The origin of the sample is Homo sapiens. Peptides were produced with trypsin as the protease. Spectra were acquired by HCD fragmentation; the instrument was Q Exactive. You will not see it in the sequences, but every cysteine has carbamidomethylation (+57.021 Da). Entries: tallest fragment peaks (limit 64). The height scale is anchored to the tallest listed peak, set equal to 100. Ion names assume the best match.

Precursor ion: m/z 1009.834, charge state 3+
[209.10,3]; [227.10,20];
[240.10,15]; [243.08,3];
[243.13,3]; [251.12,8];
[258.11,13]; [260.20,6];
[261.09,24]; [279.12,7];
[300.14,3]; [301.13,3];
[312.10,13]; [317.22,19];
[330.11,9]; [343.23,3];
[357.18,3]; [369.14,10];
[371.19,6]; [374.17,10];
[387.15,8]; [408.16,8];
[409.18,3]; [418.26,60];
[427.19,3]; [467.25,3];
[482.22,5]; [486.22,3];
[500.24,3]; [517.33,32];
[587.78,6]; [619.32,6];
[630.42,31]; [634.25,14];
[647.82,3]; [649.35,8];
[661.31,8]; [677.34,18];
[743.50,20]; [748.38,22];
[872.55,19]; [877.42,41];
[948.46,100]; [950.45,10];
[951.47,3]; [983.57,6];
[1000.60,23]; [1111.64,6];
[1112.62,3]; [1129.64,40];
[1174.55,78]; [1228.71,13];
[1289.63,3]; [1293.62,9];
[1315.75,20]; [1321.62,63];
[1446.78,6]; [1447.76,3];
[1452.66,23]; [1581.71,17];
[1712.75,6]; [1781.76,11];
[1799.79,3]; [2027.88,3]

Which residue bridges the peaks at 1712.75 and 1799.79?
A gap of 87.04 fits serine (S), residue mass 87.03.

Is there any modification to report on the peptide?
Yes. To report: cyclisation to pyroglutamate on the N-terminus.

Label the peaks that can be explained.
* 260.20 = y2
* 317.22 = y3
* 418.26 = y4
* 517.33 = y5
* 630.42 = y6
* 743.50 = y7
* 872.55 = y8
* 1000.60 = y9
* 1129.64 = y10
* 1228.71 = y11
* 1315.75 = y12
* 1446.78 = y13
* 427.19 = b4
* 677.34 = b6
* 748.38 = b7
* 877.42 = b8
* 948.46 = b9
* 1174.55 = b11
* 587.78 = b11++
* 1321.62 = b12
* 661.31 = b12++
* 1452.66 = b13
* 1581.71 = b14
* 1712.75 = b15
* 1799.79 = b16
* 2027.88 = b18
* 983.57 = y9-NH3
* 1111.64 = y10-H2O
* 1112.62 = y10-NH3
* 1781.76 = b16-H2O
* 649.35 = a6
* 1293.62 = a12
* 209.10 = internal-HA
* 227.10 = internal-PE
* 240.10 = internal-EQ-H2O
* 243.08 = internal-ME-H2O
* 243.13 = internal-EI
* 251.12 = internal-FM-CO
* 258.11 = internal-EQ
* 261.09 = internal-ME
* 279.12 = internal-FM
* 357.18 = internal-VEQ
* 369.14 = internal-EQE-H2O
* 371.19 = internal-QEI
* 374.17 = internal-PEF
* 387.15 = internal-EQE
* 408.16 = internal-EFM
* 409.18 = internal-HAEA
* 486.22 = internal-VEQE
* 500.24 = internal-EQEI
* 619.32 = internal-PIHAEA
* 634.25 = internal-PEFME

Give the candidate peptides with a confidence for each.
* (pyro)-QFAPIHAEAPEFMEMSVEQEILVTGIK, 99%